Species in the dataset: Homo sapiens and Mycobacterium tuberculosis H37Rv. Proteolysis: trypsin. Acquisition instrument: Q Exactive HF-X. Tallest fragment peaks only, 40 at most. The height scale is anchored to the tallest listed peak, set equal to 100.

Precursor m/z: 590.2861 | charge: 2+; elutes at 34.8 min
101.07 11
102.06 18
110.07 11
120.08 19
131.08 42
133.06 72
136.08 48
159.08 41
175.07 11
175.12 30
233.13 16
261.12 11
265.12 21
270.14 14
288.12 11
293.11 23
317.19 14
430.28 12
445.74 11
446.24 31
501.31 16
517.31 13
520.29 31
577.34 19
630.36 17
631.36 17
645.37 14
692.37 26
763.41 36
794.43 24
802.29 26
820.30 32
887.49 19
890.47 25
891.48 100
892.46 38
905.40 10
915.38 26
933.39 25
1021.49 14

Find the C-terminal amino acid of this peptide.
Residue: arginine (R).

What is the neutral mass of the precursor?
Taking the proton mass 1.00728 off the m/z and then multiplying by 2 gives 1178.558 Da.

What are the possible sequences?
SAEEADFLAAR (99%)

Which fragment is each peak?
175.12: y1
317.19: y3
430.28: y4
577.34: y5
692.37: y6
763.41: y7
1021.49: y9
159.08: b2
288.12: b3
131.08: a2
102.06: Imm-E
120.08: Imm-F

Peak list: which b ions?
b2 and b3.

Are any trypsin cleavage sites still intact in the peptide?
Missed sites: 0.